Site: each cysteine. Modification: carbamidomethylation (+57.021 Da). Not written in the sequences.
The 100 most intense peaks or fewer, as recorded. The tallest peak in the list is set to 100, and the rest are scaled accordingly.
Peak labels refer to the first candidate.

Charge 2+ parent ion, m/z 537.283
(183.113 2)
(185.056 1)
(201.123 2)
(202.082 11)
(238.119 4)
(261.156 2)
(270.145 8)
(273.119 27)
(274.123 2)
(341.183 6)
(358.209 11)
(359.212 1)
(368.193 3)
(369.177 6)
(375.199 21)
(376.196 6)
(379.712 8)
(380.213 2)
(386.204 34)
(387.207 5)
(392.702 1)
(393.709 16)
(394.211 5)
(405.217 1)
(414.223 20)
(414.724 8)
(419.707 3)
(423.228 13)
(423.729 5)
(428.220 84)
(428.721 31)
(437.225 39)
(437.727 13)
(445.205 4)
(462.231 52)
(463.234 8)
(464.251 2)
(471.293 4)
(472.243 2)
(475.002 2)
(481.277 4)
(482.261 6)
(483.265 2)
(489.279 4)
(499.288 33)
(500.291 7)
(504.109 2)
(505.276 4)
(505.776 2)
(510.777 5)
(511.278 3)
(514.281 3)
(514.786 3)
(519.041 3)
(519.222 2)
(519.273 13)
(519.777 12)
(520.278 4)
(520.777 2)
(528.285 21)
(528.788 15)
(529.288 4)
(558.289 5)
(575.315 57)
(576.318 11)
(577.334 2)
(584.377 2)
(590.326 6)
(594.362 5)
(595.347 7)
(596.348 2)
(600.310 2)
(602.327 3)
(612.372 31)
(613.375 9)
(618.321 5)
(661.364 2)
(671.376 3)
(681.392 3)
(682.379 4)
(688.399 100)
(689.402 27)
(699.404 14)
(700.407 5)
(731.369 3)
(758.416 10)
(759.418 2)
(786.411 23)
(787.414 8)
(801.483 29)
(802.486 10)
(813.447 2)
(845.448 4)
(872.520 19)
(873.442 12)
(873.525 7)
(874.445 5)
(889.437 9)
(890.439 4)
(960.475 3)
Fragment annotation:
602.327 y5
731.369 y6 +E
889.437 y8 +SA
472.243 b5
392.702 y7-18^2
890.439 y8 M+1
Top candidate: ALSAENAELR
Confidence in the match: fairly confident, 90%
Formula: C44H76N14O17; Calculated mass: 1072.5513 Da; Intensity explained: 2%; Bonds covered: 3 of 9; Measured neutral mass: 1072.551 Da; Order not shown by the fragments: A1-L2, S3-A4, N6-R10

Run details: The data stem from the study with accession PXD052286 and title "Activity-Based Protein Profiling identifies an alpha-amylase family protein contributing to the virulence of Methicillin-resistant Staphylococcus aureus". This one is from Staphylococcus aureus. The sample: strain: USA300 JE2; material: cells; medium: tryptic soy agar with 100 mM MgCl2; time: 24 h growth; extract: streptavidin enrichment of probe-labelled proteins. enzyme=trypsin. Spectra were acquired by CID fragmentation; the instrument was LTQ Orbitrap.